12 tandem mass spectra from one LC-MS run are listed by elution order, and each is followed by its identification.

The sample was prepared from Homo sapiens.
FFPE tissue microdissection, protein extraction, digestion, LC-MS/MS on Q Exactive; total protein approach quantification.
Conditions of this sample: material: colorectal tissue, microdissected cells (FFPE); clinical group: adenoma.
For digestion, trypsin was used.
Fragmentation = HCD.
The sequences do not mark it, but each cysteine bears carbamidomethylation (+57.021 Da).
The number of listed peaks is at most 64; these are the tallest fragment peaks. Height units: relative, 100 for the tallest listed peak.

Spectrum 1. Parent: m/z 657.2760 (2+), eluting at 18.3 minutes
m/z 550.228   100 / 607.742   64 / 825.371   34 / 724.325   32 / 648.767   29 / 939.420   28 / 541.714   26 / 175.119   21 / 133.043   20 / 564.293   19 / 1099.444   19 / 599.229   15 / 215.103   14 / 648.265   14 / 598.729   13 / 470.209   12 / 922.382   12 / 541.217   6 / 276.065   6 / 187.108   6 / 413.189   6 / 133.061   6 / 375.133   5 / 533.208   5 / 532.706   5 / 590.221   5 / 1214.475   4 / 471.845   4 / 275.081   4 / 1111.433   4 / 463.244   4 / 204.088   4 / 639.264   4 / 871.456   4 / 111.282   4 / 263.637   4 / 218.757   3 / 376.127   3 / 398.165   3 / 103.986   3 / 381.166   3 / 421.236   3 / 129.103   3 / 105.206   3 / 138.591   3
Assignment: VDCNTCTCKR
Confidence: 0.99
What each peak is: imm. C(cam) 133.043, y1 175.119, a2 187.108, b2 215.103, internal CN 275.081, internal DC 276.065, b3 375.133, internal CNT 376.127, y6++ 413.189, y3 463.244, y7++ 470.209, y8-H2O++ 541.217, y8-NH3++ 541.714, y8++ 550.228, y4 564.293, b5 590.221, y9-H2O++ 598.729, y9-NH3++ 599.229, y9++ 607.742, prec-H2O++ 648.265, prec-NH3++ 648.767, y5 724.325, y6 825.371, y7-NH3 922.382, y7 939.420, y8 1099.444, y9 1214.475

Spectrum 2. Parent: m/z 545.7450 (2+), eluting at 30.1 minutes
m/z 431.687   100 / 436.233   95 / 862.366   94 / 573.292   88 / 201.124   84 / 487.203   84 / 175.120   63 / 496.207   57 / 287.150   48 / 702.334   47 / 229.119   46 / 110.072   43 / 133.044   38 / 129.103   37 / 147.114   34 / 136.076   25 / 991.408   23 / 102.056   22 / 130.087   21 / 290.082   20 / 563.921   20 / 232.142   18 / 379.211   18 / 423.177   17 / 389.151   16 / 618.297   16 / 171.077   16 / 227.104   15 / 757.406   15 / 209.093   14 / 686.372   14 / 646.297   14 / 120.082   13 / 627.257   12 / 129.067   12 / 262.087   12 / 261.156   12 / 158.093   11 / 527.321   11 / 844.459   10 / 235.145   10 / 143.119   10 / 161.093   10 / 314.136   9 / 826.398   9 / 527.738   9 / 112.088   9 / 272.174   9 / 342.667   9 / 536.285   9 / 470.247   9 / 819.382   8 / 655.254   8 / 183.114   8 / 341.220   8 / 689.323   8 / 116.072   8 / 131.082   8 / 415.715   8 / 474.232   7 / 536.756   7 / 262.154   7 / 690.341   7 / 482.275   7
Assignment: VECEHGFGR
Confidence: 0.99
What each peak is: imm. E 102.056, imm. H 110.072, imm. R-NH3 112.088, imm. F 120.082, imm. C(cam) 133.044, y1-NH3 158.093, y1 175.120, a2 201.124, b2 229.119, y2 232.142, internal EC-CO 262.087, y5++ 287.150, internal EC 290.082, y6-H2O++ 342.667, y3 379.211, b3 389.151, y7-NH3++ 423.177, y7++ 431.687, y4 436.233, y8-H2O++ 487.203, y8++ 496.207, y5 573.292, a5 627.257, b5 655.254, y6 702.334, y7 862.366, y8 991.408

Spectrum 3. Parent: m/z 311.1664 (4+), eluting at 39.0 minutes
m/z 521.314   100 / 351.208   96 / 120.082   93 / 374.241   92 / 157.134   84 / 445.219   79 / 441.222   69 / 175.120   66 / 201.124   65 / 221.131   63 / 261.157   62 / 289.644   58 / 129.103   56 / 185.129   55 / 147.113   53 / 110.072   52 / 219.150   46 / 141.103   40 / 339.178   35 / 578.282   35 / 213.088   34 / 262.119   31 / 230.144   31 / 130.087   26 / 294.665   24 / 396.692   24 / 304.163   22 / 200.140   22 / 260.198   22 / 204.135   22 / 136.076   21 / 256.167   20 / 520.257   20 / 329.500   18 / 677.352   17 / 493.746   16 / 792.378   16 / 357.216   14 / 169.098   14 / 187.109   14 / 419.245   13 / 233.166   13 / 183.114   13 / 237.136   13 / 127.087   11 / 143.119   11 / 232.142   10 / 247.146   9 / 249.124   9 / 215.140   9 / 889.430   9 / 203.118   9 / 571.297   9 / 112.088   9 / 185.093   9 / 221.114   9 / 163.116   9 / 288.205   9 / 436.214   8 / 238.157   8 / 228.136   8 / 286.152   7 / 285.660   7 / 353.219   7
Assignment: ALAPPDVHHER
Confidence: 0.99
What each peak is: imm. H 110.072, imm. R-NH3 112.088, a2 157.134, y1 175.120, b2 185.129, y3++ 221.114, b3-H2O 238.157, b3 256.167, y2-H2O 286.152, y4++ 289.644, y2 304.163, y8+++ 329.500, y5++ 339.178, b4 353.219, y6++ 396.692, y7-H2O++ 436.214, y3 441.222, y7++ 445.219, y8++ 493.746, y9-H2O++ 520.257, y4 578.282, y5 677.352, y6 792.378, y7 889.430

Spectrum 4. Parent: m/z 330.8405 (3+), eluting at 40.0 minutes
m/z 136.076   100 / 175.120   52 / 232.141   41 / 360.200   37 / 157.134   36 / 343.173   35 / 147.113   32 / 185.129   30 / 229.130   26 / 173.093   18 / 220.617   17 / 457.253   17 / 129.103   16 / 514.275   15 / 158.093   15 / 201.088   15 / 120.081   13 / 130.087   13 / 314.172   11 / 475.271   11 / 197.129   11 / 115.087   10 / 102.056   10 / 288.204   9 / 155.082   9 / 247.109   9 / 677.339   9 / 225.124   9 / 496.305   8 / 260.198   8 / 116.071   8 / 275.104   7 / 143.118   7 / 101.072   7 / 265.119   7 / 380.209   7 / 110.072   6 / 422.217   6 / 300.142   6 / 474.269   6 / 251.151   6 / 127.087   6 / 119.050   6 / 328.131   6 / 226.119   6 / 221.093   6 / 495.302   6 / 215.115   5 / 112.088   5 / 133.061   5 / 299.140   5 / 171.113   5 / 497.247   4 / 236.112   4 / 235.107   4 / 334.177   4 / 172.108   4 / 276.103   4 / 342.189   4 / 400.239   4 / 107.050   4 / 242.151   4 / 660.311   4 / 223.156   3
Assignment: LAEYGPQGR
Confidence: 0.99
What each peak is: imm. Q 101.072, imm. E 102.056, imm. R-NH3 112.088, internal GP-CO 127.087, imm. Y 136.076, internal GP 155.082, a2 157.134, y1-NH3 158.093, internal AE-CO 173.093, y1 175.120, b2 185.129, internal AE 201.088, y2-NH3 215.115, y4-NH3++ 220.617, internal YG 221.093, internal PQ 226.119, y4++ 229.130, y2 232.141, b3 314.172, y3-H2O 342.189, y3-NH3 343.173, y3 360.200, y4 457.253, y5-NH3 497.247, y5 514.275, y6-NH3 660.311, y6 677.339

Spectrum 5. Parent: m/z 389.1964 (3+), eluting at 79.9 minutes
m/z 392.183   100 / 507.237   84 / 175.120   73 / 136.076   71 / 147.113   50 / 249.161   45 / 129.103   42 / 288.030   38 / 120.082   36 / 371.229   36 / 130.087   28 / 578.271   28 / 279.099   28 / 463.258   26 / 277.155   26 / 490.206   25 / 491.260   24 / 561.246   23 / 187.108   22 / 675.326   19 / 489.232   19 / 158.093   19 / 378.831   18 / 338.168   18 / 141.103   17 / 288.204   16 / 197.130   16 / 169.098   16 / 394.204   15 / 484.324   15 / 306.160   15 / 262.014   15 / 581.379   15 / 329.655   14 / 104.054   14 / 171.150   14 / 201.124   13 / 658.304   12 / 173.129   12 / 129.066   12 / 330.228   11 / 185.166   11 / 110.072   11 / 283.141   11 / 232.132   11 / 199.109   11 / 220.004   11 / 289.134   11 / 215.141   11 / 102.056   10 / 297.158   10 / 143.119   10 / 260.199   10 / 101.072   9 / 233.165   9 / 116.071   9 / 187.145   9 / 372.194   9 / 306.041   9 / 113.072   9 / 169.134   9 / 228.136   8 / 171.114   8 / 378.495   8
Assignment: LYDVPANSMR
Confidence: 0.99
What each peak is: imm. M 104.054, imm. Y 136.076, internal PA-CO 141.103, y1-NH3 158.093, internal PA 169.098, internal VP-CO 169.134, y1 175.120, internal VP 197.130, a2 249.161, b2 277.155, internal YD 279.099, internal PAN 283.141, y2-NH3 289.134, y2 306.160, y6-NH3++ 329.655, y6++ 338.168, b3 392.183, y4-NH3 490.206, y4 507.237, y5-NH3 561.246, y5 578.271, y6-NH3 658.304, y6 675.326

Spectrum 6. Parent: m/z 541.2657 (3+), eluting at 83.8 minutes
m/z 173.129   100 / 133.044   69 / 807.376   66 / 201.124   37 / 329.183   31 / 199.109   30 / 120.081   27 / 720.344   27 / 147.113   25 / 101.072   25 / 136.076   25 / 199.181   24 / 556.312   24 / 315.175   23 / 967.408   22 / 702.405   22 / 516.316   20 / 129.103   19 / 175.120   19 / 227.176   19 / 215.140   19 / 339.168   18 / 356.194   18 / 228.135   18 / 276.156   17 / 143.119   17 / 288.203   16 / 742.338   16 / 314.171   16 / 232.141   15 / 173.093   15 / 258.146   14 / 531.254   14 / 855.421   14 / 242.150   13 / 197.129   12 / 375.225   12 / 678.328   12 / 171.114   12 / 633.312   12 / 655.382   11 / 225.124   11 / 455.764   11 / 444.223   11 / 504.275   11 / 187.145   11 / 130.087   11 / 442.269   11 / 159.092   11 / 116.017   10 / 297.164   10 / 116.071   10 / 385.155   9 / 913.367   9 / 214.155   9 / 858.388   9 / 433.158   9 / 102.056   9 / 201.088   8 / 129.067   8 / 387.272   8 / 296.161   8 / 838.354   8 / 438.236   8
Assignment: TVQLNVCSSEEVEK
Confidence: 0.99
What each peak is: imm. Q 101.072, imm. E 102.056, y1-H2O 129.103, y1-NH3 130.087, imm. C(cam) 133.044, y1 147.113, a2 173.129, b2 201.124, y2-H2O 258.146, y2 276.156, b3 329.183, internal QLN 356.194, y3 375.225, internal SSEE 433.158, b4 442.269, b5 556.312, y5 633.312, b6 655.382, y6 720.344, y7 807.376, y8 967.408

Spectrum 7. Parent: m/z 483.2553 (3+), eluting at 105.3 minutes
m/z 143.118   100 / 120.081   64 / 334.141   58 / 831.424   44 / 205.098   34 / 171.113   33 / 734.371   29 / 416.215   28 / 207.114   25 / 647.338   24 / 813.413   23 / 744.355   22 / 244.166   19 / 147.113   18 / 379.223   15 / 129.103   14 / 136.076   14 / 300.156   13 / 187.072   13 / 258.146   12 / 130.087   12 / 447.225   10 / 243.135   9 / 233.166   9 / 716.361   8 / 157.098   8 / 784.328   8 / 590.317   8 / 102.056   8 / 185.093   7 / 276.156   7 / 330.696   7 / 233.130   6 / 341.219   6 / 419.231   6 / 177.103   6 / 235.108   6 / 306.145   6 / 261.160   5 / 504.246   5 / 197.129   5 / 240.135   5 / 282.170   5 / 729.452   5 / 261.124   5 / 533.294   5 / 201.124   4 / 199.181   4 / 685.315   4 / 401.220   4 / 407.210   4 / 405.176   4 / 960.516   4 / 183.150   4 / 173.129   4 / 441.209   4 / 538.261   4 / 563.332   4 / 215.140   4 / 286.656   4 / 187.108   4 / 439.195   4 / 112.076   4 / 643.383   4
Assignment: AVFGELPSGGGTVEK
Confidence: 0.99
What each peak is: imm. E 102.056, imm. F 120.081, y1-H2O 129.103, y1-NH3 130.087, a2 143.118, y1 147.113, internal PS-CO 157.098, b2 171.113, internal TV-CO 173.129, internal FG-CO 177.103, internal PS 185.093, internal GE 187.072, internal TV 201.124, internal FG 205.098, internal EL-CO 215.140, internal EL 243.135, y2-H2O 258.146, y2 276.156, y6-H2O++ 286.656, internal GEL 300.156, internal FGE 334.141, y9-H2O++ 407.210, y9++ 416.215, internal FGEL 447.225, b5 504.246, y5 533.294, y6 590.317, y7 647.338, y8-H2O 716.361, y8 734.371, y9-H2O 813.413, y9 831.424

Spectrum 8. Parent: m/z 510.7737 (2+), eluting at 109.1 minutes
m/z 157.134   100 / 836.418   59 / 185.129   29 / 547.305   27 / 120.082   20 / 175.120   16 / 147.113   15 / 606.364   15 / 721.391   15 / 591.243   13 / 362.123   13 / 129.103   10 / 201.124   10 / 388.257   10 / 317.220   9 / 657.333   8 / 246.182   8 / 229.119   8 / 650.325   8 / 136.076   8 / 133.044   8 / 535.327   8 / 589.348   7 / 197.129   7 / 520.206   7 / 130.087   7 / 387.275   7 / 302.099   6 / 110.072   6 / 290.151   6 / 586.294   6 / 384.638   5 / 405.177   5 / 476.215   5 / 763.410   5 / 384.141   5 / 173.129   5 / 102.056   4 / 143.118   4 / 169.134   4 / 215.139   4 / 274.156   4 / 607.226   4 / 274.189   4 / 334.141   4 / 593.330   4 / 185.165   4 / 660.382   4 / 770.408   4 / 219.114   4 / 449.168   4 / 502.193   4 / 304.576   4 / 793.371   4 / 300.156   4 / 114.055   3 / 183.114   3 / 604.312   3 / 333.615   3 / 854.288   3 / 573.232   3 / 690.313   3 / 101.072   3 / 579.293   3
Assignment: ALDDAFAAVK
Confidence: 0.99
What each peak is: imm. F 120.082, y1-H2O 129.103, y1-NH3 130.087, y1 147.113, a2 157.134, b2 185.129, internal LD-CO 201.124, internal AF 219.114, internal LD 229.119, y2 246.182, internal AFA 290.151, b3 300.156, internal DDA 302.099, y3 317.220, internal DAF 334.141, y4 388.257, internal DAFA 405.177, internal DDAF 449.168, y5 535.327, y6 606.364, y7 721.391, y8 836.418

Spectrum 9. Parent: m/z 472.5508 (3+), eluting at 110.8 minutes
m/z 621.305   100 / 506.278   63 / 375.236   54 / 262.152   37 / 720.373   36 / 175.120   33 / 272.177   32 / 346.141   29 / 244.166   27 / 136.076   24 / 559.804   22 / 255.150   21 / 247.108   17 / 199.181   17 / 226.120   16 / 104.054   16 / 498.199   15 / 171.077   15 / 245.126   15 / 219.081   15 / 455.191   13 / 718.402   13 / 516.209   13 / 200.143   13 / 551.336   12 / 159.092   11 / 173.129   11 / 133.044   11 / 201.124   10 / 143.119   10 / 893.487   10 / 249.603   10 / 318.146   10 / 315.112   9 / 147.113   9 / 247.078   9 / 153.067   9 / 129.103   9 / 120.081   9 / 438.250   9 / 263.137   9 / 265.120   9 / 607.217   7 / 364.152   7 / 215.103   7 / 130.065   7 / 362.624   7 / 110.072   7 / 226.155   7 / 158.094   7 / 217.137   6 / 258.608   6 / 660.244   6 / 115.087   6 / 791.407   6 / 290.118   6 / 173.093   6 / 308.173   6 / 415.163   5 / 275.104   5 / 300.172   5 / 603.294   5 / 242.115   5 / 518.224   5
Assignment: EYACTAVDMISR
Confidence: 0.99
What each peak is: imm. M 104.054, imm. C(cam) 133.044, imm. Y 136.076, y1-NH3 158.094, internal TA 173.093, internal IS-CO 173.129, y1 175.120, internal IS 201.124, internal VD 215.103, internal DM-CO 219.081, y2-NH3 245.126, internal DM 247.078, y2 262.152, a2 265.120, b2-H2O 275.104, b3-H2O 346.141, b3 364.152, y3 375.236, y4 506.278, y5-H2O 603.294, b5-H2O 607.217, y5 621.305, y6 720.373, y7 791.407

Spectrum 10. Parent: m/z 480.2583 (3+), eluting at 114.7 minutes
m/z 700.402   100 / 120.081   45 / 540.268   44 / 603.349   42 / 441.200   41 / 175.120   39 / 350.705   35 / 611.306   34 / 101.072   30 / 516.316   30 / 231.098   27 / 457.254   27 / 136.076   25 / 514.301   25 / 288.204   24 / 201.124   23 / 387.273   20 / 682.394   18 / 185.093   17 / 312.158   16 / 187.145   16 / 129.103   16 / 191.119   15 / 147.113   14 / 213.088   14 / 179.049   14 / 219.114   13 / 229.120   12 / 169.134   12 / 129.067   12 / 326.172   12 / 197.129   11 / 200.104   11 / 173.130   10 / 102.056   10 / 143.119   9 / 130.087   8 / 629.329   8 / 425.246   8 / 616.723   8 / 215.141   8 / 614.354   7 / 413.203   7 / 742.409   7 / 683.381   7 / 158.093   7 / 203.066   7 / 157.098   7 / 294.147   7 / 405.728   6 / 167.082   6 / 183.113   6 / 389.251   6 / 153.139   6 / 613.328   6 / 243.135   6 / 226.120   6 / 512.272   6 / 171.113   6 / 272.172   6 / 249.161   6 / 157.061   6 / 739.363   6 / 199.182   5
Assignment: DPVEVAQPSEVLR
Confidence: 0.99
What each peak is: imm. Q 101.072, imm. E 102.056, internal VA-CO 143.119, y1-NH3 158.093, internal PV-CO 169.134, internal VA 171.113, y1 175.120, a2 185.093, internal PV 197.129, internal AQ 200.104, internal VE-CO 201.124, b2 213.088, internal QP 226.120, internal VE 229.120, y2 288.204, b3-H2O 294.147, b3 312.158, internal PVE 326.172, y6++ 350.705, y3 387.273, y7-H2O++ 405.728, a4 413.203, b4 441.200, a5 512.272, y4 516.316, b5 540.268, y5 603.349, b6 611.306, y6-H2O 682.394, y6-NH3 683.381, y6 700.402, b7 739.363

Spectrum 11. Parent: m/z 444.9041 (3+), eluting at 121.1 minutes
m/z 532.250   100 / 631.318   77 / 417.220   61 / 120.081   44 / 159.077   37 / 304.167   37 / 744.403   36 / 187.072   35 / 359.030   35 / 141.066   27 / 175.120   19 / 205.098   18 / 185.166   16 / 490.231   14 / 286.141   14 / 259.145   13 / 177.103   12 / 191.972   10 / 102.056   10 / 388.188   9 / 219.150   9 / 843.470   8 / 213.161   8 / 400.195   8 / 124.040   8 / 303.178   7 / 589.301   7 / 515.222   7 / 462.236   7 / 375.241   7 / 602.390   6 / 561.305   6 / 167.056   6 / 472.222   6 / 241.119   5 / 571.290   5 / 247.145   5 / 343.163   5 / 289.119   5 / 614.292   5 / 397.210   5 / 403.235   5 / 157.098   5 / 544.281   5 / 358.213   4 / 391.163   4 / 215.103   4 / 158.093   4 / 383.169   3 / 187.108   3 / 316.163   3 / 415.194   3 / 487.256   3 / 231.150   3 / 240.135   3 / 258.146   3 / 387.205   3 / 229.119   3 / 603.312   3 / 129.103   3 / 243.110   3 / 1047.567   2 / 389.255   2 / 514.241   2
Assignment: GEVGFVLVDNQR
Confidence: 0.99
What each peak is: imm. E 102.056, imm. F 120.081, internal VG-CO 129.103, internal VG 157.098, y1-NH3 158.093, a2 159.077, y1 175.120, internal GF-CO 177.103, internal VL-CO 185.166, b2 187.072, internal VD-CO 187.108, internal GF 205.098, internal VL 213.161, internal VD 215.103, internal FV-CO 219.150, internal EV 229.119, internal NQ 243.110, internal FV 247.145, a3 258.146, b3 286.141, y2 303.178, internal VGF 304.167, y5++ 316.163, b4 343.163, y3-NH3 400.195, internal VGFV 403.235, y3 417.220, a5 462.236, b5-H2O 472.222, y8-NH3++ 487.256, b5 490.231, y4-H2O 514.241, y4-NH3 515.222, y4 532.250, a6 561.305, b6-H2O 571.290, b6 589.301, y5-NH3 614.292, y5 631.318, y6 744.403, y7 843.470, y9 1047.567

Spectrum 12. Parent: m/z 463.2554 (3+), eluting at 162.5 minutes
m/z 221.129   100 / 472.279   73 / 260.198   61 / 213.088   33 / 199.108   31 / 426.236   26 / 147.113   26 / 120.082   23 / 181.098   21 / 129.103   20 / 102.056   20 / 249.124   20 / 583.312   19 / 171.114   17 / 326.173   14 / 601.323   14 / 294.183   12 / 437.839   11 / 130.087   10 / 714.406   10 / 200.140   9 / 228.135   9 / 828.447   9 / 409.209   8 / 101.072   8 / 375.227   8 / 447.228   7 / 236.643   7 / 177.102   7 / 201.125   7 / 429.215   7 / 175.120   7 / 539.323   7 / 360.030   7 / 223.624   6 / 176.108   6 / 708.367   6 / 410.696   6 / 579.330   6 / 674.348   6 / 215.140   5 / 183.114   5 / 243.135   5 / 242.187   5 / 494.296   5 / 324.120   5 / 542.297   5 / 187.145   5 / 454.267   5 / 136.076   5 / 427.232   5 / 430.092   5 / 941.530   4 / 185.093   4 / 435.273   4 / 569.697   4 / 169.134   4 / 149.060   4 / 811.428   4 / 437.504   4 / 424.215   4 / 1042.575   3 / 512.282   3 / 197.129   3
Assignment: TFPTINIEPDIK
Confidence: 0.99
What each peak is: imm. E 102.056, imm. F 120.082, y1-H2O 129.103, y1-NH3 130.087, y1 147.113, internal PT-CO 171.114, internal PT-H2O 181.098, internal PD-CO 185.093, internal TI-CO 187.145, internal TI-H2O 197.129, internal PT 199.108, internal IN-CO 200.140, internal PD 213.088, internal TI 215.140, a2 221.129, internal IN 228.135, y4++ 236.643, y2-H2O 242.187, internal IE 243.135, b2 249.124, y2 260.198, internal PDI 326.173, y3 375.227, internal PTIN 426.236, b4-H2O 429.215, b4 447.228, y4-H2O 454.267, y4 472.279, internal PTINI 539.323, b5-H2O 542.297, y5-H2O 583.312, y5 601.323, b6 674.348, y6 714.406, y7-NH3 811.428, y7 828.447, y8 941.530, y9 1042.575